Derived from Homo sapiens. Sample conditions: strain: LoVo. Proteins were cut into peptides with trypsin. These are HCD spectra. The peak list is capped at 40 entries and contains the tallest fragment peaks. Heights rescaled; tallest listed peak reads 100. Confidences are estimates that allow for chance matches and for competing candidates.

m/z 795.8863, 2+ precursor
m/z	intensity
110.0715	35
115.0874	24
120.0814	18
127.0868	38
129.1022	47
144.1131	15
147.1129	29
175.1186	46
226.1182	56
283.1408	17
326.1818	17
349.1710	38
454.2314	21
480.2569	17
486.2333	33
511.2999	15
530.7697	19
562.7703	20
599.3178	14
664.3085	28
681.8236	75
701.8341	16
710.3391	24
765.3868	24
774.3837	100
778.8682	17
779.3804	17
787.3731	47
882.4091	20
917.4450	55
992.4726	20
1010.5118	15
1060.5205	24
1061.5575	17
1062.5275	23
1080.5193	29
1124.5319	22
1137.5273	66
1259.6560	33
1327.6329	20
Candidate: [Carbamyl]-KGPQGYGFNLHSDK
Conf.: 0.98
PTMs: carbamylation on the N-terminus
Monoisotopic mass: 1589.7587 Da
Cleavages seen: 10 of 13
Assigned peaks: y12²⁺ = 681.8236, y10 = 1137.5273, internal PQ = 226.1182, y8 = 917.4450, p-NH3²⁺ = 787.3731, y1-H2O = 129.1022, y3 = 349.1710, imm. H = 110.0715, y4 = 486.2333, y1 = 147.1129, y9 = 1080.5193, y13²⁺ = 710.3391, b9 = 992.4726, imm. F = 120.0814, internal GPQ = 283.1408, b3 = 326.1818, y13-NH3²⁺ = 701.8341, a1 = 144.1131, y5 = 599.3178